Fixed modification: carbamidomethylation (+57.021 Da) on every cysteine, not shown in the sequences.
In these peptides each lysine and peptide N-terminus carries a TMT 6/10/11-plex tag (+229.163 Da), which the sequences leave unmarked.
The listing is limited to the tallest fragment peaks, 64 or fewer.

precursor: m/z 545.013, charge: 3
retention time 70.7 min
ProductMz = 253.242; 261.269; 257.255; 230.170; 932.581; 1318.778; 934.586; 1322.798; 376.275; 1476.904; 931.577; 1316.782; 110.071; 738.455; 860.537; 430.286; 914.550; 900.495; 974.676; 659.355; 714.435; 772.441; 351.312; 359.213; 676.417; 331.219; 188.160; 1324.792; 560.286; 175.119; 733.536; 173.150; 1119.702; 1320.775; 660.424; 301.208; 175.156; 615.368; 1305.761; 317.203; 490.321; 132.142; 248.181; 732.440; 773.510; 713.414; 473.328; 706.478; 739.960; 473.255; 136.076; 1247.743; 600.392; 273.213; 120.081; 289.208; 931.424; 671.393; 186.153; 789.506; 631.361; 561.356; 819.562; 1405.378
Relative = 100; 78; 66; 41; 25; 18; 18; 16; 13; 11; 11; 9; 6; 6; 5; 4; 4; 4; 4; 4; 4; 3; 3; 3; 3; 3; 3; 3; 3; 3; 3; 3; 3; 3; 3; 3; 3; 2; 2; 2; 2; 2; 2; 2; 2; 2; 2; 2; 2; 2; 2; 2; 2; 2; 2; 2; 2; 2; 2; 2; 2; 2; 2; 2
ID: ENSVLQKK
Certainty: probable
Other possibilities: -
Elemental formula: C64[13C]12H132N15[15N]3O20
Theoretical neutral mass: 1632.0179 Da
Intensity explained: 15%
Bond coverage: 7 of 7
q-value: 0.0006
Neutral mass: 1632.017 Da
Ions assigned:
230.170,intact tag
331.219,a1
359.213,b1
376.275,y1
473.255,b2
560.286,b3
631.361,a4
659.355,b4
733.536,y2
772.441,b5
900.495,b6
974.676,y4

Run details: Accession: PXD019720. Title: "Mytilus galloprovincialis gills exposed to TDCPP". Organism: Mytilus galloprovincialis. Sample conditions: run type: fraction series; material: gills; mixed conditions: control, solvent control (acetone) and TDCPP 10 µg/L at 7 and 28 days; extract: high pH reversed-phase peptide fraction; fraction: fraction 6. The protease used was trypsin. Which instrument? LTQ Orbitrap Elite.